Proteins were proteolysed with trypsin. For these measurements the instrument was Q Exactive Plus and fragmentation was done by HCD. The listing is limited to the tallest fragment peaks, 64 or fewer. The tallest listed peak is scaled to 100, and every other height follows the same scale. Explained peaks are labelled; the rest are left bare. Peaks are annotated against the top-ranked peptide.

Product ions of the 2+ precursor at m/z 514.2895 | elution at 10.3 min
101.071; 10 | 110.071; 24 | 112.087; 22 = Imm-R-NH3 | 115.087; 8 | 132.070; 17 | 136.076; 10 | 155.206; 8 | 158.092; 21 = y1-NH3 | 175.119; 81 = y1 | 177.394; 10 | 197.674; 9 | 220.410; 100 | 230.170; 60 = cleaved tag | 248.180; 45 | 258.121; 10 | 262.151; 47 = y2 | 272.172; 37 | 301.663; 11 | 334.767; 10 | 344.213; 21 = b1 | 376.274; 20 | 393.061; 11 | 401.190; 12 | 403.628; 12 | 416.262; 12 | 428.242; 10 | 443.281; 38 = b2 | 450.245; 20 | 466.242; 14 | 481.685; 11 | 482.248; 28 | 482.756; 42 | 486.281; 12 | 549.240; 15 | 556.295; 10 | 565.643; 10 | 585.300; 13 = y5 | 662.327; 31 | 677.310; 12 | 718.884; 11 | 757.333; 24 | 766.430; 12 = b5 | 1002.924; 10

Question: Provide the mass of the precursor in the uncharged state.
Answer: 1026.564 Da, calculated as (m/z − 1.00728) × 2.

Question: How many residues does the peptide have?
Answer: Residues: 7.

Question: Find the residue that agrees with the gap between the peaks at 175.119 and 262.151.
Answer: With a residue mass of 87.032, serine (S) matches the gap of 87.032.

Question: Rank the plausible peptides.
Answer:
1. [TMT6plex]-NVPPESR [probable]

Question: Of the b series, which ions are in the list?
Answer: b1, b2 and b5.

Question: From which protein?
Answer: Chemotaxis protein (DQK91_14325, A0A6P1ZI13), residues 73 to 79; the same sequence is also encoded elsewhere (other genes: 1).

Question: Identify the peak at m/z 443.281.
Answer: m/z 443.281 corresponds to b2, i.e. the first 2 residues (NV), charge 1+.